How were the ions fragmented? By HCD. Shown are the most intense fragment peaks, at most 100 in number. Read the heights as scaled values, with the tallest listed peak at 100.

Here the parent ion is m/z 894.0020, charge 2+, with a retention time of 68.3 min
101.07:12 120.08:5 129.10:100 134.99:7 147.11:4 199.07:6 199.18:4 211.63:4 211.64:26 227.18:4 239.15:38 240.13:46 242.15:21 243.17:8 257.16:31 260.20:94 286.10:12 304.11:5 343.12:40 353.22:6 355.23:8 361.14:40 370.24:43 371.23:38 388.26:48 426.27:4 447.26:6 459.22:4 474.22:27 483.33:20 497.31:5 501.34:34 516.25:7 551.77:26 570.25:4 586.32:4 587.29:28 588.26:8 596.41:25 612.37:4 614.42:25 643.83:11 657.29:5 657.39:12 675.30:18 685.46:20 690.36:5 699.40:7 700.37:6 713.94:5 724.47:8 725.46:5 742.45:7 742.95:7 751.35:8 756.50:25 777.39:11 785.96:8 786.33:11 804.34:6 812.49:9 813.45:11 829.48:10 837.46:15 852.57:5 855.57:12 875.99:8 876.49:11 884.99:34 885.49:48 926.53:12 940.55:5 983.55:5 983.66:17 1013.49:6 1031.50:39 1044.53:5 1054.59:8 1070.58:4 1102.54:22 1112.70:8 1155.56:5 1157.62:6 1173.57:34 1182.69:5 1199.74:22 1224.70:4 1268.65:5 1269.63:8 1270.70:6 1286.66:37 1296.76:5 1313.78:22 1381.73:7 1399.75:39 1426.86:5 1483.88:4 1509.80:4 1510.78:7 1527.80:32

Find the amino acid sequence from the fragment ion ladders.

For precursor m/z 894.0020 and charge 2+: neutral mass 1785.989 Da.

For the y series, read from the C-terminus and start from water plus a proton (19.018):
y2 260.20: +241.18 = a gap that could be K + L/I
y3 388.26: +128.06 = Q
y4 501.34: +113.08 = L/I
y5 614.42: +113.08 = L/I
y6 685.46: +71.04 = A
y7 756.50: +71.04 = A
y8 855.57: +99.07 = V
y9 983.66: +128.09 = K
y10 1112.70: +129.04 = E
y11 1199.74: +87.04 = S
y12 1313.78: +114.04 = N
y13 1426.86: +113.08 = L/I
y14 1483.88: +57.02 = G
The whole peptide (MH+) lies 303.12 above the last y ion, matching a gap that could be M(+15.99) + R

Stepping through the b ions from the N-terminus, beginning from a proton (1.007):
b? 304.11: +303.10 = a gap (residues unknown)
b? 361.14: +57.03 = G
b? 474.22: +113.08 = L/I
b? 588.26: +114.04 = N
b? 675.30: +87.04 = S
b? 804.34: +129.04 = E
b? 1031.50: +227.16 = a gap that could be K + V
b? 1102.54: +71.04 = A
b? 1173.57: +71.03 = A
b? 1286.66: +113.09 = L/I
b? 1399.75: +113.09 = L/I
b? 1527.80: +128.05 = Q
MH+ minus water minus the last b ion: 241.19 = a gap that could be K + L/I

So far the sequence reads (303.10 Da)GLNSEKVAALLQ(241.18 Da), with masses in place of the unread parts. Any L could be I.

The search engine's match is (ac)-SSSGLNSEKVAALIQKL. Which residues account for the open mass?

303.10: (ac)-SSS, 303.107 by calculation
241.18: KL, 241.179 by calculation
Its calculated mass is 1785.984 Da, and the precursor gives 1785.989.

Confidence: secure
Peaks accounted for:
101.07 → Imm-Q
199.07 → b2-H2O
199.18 → int(LI-CO)
227.18 → int(LI)
242.15 → int(IQ)
243.17 → y2-NH3
257.16 → int(QK)
260.20 → y2
286.10 → b3-H2O
304.11 → b3
343.12 → b4-H2O
355.23 → int(LIQ)
361.14 → b4
370.24 → y3-H2O
371.23 → y3-NH3
388.26 → y3
426.27 → int(ALIQ)
459.22 → int(NSEK)
474.22 → b5
483.33 → y4-H2O
501.34 → y4
516.25 → b10++
551.77 → b11++
570.25 → b6-H2O
587.29 → b12++
588.26 → b6
614.42 → y5
643.83 → b13++
657.29 → b7-H2O
657.39 → y12++
675.30 → b7
685.46 → y6
700.37 → b14++
713.94 → y13++
742.45 → y14++
742.95 → y14++ iso1
756.50 → y7
785.96 → y15++
786.33 → b8-H2O
804.34 → b8
829.48 → y16++
855.57 → y8
884.99 → p-H2O++
885.49 → p-NH3++
983.66 → y9
1013.49 → b10-H2O
1031.50 → b10
1102.54 → b11
1112.70 → y10
1155.56 → b12-H2O
1173.57 → b12
1199.74 → y11
1268.65 → b13-H2O
1269.63 → b13-NH3
1286.66 → b13
1296.76 → y12-NH3
1313.78 → y12
1381.73 → b14-H2O
1399.75 → b14
1426.86 → y13
1483.88 → y14
1509.80 → b15-H2O
1510.78 → b15-NH3
1527.80 → b15